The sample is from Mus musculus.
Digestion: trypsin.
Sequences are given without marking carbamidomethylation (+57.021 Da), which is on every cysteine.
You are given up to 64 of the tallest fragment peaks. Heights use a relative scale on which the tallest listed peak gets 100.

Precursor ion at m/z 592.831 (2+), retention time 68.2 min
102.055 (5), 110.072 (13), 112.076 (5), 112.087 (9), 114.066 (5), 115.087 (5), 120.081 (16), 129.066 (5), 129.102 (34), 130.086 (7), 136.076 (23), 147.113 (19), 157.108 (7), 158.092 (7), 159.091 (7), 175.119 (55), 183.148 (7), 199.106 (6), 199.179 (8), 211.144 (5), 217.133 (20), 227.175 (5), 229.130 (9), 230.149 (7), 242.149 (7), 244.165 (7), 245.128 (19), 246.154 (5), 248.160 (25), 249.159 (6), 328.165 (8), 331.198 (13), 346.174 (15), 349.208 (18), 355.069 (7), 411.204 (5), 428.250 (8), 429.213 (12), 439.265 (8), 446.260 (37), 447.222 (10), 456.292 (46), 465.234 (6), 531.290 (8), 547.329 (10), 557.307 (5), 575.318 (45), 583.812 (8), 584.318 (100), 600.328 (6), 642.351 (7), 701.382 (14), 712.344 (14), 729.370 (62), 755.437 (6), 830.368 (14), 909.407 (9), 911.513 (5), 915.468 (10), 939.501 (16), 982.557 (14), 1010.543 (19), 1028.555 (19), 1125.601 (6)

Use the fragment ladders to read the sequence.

Converting the precursor at m/z 592.831 (2+) to neutral mass gives 1183.647 Da.

In the y series, reading runs from the C-terminus and begins at water plus a proton (19.018):
y1 175.119: +156.101 = R
y2 246.154: +71.035 = A
y4 456.292: +210.138 = a gap that may be L/I + P (this step gives no order)
y6 642.351: +186.059 = a gap that may be A + D, or E + G (this step gives no order)
y7 755.437: +113.086 = L/I
y8 915.468: +160.031 = C(+57.02)
y9 1028.555: +113.087 = L/I
Delta mass, final y ion to intact peptide (MH+): 156.10 = R

b series, N-terminal end first, starting from the mass of a proton (1.007):
b ion 600.328: +599.321 = a stretch of undetermined residues
b ion 729.370: +129.042 = E
b ion 939.501: +210.131 = a gap that may be L/I + P (this step gives no order)
b ion 1010.543: +71.042 = A
Taking water and the last b ion from MH+ leaves 156.10 = R

The complement of y 642.351 lies 57.02 from b 600.328: G

Combined: RLCLGE(210.131 Da)AR. These steps give only the mass of each gap. L is written for L/I.

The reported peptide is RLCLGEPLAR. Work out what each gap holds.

Gap 210.131 -> PL (210.137)
Whole peptide: calculated 1183.650 Da, measured 1183.647.

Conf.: 99%
Annotation: 175.119 [y1], 246.154 [y2], 456.292 [y4], 642.351 [y6], 755.437 [y7], 915.468 [y8], 1028.555 [y9], 600.328 [b5], 729.370 [b6], 939.501 [b8], 1010.543 [b9], 157.108 [y1-H2O], 158.092 [y1-NH3], 229.130 [y2-NH3], 439.265 [y4-NH3], 712.344 [b6-NH3], 911.513 [a8], 584.318 [precursor-NH3++], 183.148 [int(PL-CO)], 211.144 [int(PL)], 102.055 [immonium E], 112.087 [immonium R-NH3]